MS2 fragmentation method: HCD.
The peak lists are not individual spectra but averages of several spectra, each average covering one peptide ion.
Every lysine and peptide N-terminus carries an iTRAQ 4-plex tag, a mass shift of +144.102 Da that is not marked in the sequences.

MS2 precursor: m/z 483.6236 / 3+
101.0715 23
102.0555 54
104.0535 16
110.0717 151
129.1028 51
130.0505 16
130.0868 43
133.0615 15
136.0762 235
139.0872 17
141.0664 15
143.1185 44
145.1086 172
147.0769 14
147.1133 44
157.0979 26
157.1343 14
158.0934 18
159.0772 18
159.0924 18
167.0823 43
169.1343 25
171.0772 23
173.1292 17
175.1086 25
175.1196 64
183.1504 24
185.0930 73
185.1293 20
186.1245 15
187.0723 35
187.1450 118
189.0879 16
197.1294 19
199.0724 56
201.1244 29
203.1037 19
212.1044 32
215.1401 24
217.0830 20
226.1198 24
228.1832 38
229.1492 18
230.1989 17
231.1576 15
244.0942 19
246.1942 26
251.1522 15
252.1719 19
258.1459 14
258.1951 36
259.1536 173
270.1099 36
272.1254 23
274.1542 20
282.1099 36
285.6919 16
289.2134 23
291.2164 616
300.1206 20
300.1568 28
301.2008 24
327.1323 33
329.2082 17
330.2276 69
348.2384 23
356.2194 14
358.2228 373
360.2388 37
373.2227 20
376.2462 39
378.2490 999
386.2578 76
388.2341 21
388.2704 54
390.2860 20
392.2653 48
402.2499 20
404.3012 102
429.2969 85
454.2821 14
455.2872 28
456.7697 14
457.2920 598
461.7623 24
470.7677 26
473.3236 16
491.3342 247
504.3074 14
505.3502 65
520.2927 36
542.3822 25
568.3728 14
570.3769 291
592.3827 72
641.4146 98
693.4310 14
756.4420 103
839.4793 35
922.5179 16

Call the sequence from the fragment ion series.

The uncharged mass of the precursor at m/z 483.6236 (3+) is 1447.849 Da.

y fragments, read from the C-terminus, starting with one water and one proton (19.018):
y1 291.2164: +272.1986 = K(+144.10)
y2 378.2490: +87.0326 = S
y3 491.3342: +113.0852 = L/I
y4 592.3827: +101.0485 = T
y5 693.4310: +101.0483 = T
What is left from the last y ion to MH+: 755.43 = residues not identified by this step

The b series is read from the N-terminus and starts from a proton (1.007):
b1 259.1536: +258.1463 = N with the terminal +144.10
b2 358.2228: +99.0692 = V
b3 457.2920: +99.0692 = V
b4 570.3769: +113.0849 = L/I
b5 641.4146: +71.0377 = A
b6 756.4420: +115.0274 = D

The matching sequence is NVVLADTTISK, which has a calculated mass of 1447.849 Da. The masses do not tell L from I, so that choice is not read from the ladders.

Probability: 99%
Peak annotations:
- cleaved tag, 145.1086
- int(LA-CO), 157.1343
- int(AD-CO), 159.0772
- int(IS-CO), 173.1292
- int(TT-CO), 175.1086
- int(TT-H2O), 185.0930
- int(LA), 185.1293
- int(AD), 187.0723
- int(TI-CO), 187.1450
- int(DT-CO), 189.0879
- int(TI-H2O), 197.1294
- int(DT-H2O), 199.0724
- int(IS), 201.1244
- int(TT), 203.1037
- int(TI), 215.1401
- int(DT), 217.0830
- a1, 231.1576
- b1, 259.1536
- y1, 291.2164
- int(LAD), 300.1568
- a2, 330.2276
- b2, 358.2228
- y2-H2O, 360.2388
- y2, 378.2490
- a3, 429.2969
- b3, 457.2920
- y3-H2O, 473.3236
- y3, 491.3342
- a4, 542.3822
- b4, 570.3769
- y4, 592.3827
- b5, 641.4146
- y5, 693.4310
- b6, 756.4420
- b7-H2O, 839.4793